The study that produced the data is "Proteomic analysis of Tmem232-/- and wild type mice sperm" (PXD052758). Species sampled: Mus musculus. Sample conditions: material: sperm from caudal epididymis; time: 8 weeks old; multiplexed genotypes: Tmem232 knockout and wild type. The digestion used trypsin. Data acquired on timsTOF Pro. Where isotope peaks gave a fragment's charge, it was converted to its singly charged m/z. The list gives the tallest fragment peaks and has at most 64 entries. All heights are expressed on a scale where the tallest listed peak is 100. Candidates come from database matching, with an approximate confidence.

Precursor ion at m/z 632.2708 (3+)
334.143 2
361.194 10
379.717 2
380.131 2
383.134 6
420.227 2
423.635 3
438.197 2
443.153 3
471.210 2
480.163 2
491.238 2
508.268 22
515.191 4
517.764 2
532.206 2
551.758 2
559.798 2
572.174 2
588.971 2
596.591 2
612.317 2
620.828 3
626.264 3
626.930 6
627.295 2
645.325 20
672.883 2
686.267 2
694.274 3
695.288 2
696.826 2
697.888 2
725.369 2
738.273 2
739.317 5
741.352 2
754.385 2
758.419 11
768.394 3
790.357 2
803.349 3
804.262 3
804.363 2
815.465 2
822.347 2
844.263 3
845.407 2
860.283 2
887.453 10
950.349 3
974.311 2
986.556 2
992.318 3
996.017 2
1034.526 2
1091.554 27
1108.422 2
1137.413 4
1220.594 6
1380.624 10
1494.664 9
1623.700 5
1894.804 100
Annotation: 361.194 [y2] | 383.134 [b3-18] | 491.238 [y3-17] | 508.268 [y3] | 515.191 [b4] | 517.764 [y7^2+] | 626.264 [p-18^3+] | 645.325 [y4] | 694.274 [b11^2+] | 739.317 [y11-17^2+] | 758.419 [y5] | 803.349 [y12-18^2+] | 804.262 [b6] | 844.263 [b7-17] | 887.453 [y6] | 1034.526 [y7] | 1091.554 [y8] | 1137.413 [b9] | 1220.594 [y9] | 1380.624 [y10] | 1494.664 [y11] | 1623.700 [y12] | 1894.804 [p]
What it could be: {"C[+39.9949]KENC[+57.0215]EGFELHFWR": "moderate, 75%", "another sequence or form": "very low, 25%"}